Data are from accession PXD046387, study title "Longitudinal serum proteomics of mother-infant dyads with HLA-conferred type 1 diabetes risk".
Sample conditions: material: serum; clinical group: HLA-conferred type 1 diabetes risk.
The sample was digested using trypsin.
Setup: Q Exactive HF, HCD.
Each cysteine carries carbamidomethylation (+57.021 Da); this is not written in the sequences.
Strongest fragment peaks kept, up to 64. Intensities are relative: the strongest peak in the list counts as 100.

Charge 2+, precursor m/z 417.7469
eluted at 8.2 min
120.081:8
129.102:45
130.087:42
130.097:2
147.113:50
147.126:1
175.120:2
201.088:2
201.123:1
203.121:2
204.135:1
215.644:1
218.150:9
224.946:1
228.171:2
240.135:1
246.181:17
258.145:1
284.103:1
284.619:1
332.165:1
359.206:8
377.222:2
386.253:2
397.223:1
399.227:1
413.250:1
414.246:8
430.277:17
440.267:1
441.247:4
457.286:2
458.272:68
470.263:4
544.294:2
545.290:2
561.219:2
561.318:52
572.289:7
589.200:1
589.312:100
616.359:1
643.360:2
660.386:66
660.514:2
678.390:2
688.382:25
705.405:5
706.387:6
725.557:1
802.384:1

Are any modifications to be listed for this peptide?
No, none to report.

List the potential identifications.
- RTTVMVK 0.98

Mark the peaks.
| m/z | ion |
|---|---|
| 147.113 | y1+ |
| 246.181 | y2+ |
| 377.222 | y3+ |
| 678.390 | y6+ |
| 359.206 | b3+ |
| 458.272 | b4+ |
| 589.312 | b5+ |
| 688.382 | b6+ |
| 129.102 | y1-H2O+ |
| 130.087 | y1-NH3+ |
| 228.171 | y2-H2O+ |
| 441.247 | b4-NH3+ |
| 572.289 | b5-NH3+ |
| 430.277 | a4+ |
| 561.318 | a5+ |
| 660.386 | a6+ |
| 201.123 | int(TV) |
| 332.165 | int(TVM) |

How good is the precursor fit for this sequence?
Theoretical m/z 417.7469; mass error -0.1 ppm.

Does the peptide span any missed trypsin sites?
1 altogether: after R1.